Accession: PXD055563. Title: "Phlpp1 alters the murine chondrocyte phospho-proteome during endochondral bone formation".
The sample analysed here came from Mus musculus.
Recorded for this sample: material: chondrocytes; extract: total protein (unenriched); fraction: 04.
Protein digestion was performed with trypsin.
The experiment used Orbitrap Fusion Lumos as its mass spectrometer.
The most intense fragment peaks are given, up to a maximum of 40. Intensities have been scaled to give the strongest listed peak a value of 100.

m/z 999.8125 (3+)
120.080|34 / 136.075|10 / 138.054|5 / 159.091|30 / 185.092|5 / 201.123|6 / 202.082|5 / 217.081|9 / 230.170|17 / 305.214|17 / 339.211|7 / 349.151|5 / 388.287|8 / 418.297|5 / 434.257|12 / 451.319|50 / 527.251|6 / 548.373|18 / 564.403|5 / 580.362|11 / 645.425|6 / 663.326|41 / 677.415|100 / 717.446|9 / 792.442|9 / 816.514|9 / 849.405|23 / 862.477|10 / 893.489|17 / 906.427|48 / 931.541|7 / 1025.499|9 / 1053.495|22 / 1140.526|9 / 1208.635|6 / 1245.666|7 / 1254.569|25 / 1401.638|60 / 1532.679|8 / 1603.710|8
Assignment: (+304.21)-ENDWGFSNFMAWSEVTDPEK(+304.21) (secure, 99%)
Calculated mass: 2996.4148 Da | Precursor mass error: +0.3 ppm | Share of listed intensity explained: 82% | Bonds covered: 16 of 19 | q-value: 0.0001 | From protein: Ubiquitin carboxyl-terminal hydrolase 7 (Usp7, Q6A4J8) | Protein positions: 163-182 | Taxon: Mus musculus | Measured neutral mass: 2996.416 Da | Residues the ladder does not order: N2-D3, S13-V15
Peak identities: 120.080: immonium F, 159.091: immonium W, 201.123: int. VT, 202.082: int. SN, 217.081: int. SE, 305.214: whole tag, 339.211: y(3)(2+), 349.151: int. FSN, 434.257: b(1), 451.319: y(1), 580.362: y(2), 663.326: b(3), 677.415: y(3), 792.442: y(4), 849.405: b(4), 893.489: y(5), 906.427: b(5), 1025.499: a(6), 1053.495: b(6), 1140.526: b(7), 1208.635: y(8), 1254.569: b(8), 1401.638: b(9), 1532.679: b(10), 1603.710: b(11)